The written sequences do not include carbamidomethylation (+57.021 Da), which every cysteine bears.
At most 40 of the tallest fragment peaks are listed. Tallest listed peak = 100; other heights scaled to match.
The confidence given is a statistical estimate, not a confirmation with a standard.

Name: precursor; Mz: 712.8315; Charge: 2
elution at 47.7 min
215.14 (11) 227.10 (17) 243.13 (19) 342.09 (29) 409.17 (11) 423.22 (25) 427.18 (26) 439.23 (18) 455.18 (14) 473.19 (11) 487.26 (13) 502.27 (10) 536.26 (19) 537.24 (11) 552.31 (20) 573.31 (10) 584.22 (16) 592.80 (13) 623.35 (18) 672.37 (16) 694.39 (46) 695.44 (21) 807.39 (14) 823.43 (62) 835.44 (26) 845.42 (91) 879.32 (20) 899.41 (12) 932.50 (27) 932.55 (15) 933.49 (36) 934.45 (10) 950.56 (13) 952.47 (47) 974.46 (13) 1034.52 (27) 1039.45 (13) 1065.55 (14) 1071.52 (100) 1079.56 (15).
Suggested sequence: EN[Deamidated]DLEEAALYTR
Estimated confidence: 95%
Mods: deamidation on N2
Molecular formula: C60H93N15O25
Bonds covered: 7 of 11
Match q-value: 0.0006
Observed mass: 1423.648 Da
Peak labels: 342.09 = b3-H2O+; 439.23 = y3+; 455.18 = b4-H2O+; 473.19 = b4+; 552.31 = y4+; 584.22 = b5-H2O+; 623.35 = y5+; 694.39 = y6+; 823.43 = y7+; 934.45 = y8-H2O+; 952.47 = y8+; 1065.55 = y9+

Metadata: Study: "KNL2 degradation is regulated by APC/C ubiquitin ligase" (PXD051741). The sample analysed here came from Arabidopsis thaliana. The proteins were cleaved with trypsin. Instrument = maXis.